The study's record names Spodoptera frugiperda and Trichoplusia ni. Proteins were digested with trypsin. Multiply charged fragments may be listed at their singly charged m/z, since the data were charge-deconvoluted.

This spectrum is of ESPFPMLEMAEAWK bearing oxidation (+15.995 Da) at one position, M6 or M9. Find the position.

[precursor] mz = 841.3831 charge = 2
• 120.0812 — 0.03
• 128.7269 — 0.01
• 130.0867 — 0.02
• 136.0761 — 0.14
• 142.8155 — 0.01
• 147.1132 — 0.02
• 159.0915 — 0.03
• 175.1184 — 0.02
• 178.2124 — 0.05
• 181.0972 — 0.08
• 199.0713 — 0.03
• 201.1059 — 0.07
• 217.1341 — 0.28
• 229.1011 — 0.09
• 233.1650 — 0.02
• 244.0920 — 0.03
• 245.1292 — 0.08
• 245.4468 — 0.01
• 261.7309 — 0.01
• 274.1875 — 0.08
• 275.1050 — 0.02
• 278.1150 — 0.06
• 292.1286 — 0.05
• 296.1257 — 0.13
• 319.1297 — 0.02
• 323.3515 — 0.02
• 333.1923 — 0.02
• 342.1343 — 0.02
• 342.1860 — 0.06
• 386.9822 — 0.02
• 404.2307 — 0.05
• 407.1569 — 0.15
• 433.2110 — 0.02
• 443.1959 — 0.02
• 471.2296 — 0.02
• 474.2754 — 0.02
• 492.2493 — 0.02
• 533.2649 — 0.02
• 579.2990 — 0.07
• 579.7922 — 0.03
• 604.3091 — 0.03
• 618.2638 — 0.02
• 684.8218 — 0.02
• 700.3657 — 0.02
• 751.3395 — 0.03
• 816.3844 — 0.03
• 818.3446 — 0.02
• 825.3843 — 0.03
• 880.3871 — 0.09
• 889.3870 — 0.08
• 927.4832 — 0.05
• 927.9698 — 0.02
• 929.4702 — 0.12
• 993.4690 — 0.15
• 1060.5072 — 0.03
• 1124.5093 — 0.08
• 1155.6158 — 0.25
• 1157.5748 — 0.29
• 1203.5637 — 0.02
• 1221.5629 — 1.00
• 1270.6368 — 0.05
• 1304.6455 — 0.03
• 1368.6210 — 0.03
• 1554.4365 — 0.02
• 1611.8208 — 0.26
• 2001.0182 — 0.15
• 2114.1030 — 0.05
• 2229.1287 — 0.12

Position of the modification: M9. Written out: ESPFPMLEM[Oxidation]AEAWK. For y6 at 751.3395, y7 at 880.3871 and y8 at 993.4690, M9 gives a match and placement on M6 gives none.

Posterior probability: 99%
Peak annotations: immonium F at 120.0812, y1-17 at 130.0867, y1 at 147.1132, immonium W at 159.0915, b2-18 at 199.0713, b3-18 at 296.1257, y2 at 333.1923, internal PML at 342.1860, y3 at 404.2307, b4-18 at 443.1959, internal PMLE at 471.2296, y4 at 533.2649, y5 at 604.3091, internal PMLEM[Oxidation] at 618.2638, y11^2+ at 684.8218, y6 at 751.3395, y7-64 at 816.3844, y7 at 880.3871, y8-64 at 929.4702, y8 at 993.4690, y9-64 at 1060.5072, y9 at 1124.5093, y10-18 at 1203.5637, y10 at 1221.5629, y11 at 1368.6210